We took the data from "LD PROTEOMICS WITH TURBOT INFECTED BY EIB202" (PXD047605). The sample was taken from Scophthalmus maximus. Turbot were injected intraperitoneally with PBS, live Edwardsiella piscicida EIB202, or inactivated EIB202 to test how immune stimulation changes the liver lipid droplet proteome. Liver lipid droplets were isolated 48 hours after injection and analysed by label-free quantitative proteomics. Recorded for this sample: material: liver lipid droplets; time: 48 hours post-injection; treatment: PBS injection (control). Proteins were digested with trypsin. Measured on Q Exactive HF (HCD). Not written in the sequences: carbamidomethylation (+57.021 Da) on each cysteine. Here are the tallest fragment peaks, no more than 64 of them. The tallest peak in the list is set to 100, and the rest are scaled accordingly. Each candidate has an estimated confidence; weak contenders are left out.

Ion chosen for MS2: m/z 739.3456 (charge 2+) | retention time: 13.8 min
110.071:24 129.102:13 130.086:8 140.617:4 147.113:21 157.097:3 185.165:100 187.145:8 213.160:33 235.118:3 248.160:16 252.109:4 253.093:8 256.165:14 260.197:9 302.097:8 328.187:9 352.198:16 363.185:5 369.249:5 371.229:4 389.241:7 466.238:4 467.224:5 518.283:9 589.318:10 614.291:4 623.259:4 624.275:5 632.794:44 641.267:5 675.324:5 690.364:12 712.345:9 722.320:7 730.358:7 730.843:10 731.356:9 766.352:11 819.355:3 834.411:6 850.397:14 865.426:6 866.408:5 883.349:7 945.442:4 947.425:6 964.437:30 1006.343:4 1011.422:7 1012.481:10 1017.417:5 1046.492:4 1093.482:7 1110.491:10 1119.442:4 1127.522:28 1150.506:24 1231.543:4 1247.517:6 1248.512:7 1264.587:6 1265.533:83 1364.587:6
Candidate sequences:
1. LVDGENCTAEEIK (0.99)
Elemental formula: C60H100N16O25S
Monoisotopic mass: 1476.6766 Da
Matched intensity: 54%
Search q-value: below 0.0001
Measured neutral mass: 1476.677 Da
Ions assigned: 147.11 (y1), 260.20 (y2), 389.24 (y3), 518.28 (y4), 589.32 (y5), 690.36 (y6), 850.40 (y7), 964.44 (y8), 1093.48 (y9), 1150.51 (y10), 1265.53 (y11), 1364.59 (y12), 213.16 (b2), 328.19 (b3), 129.10 (y1-18), 130.09 (y1-17), 371.23 (y3-18), 1247.52 (y11-18), 1248.51 (y11-17), 185.17 (a2), 302.10 (internal DGE)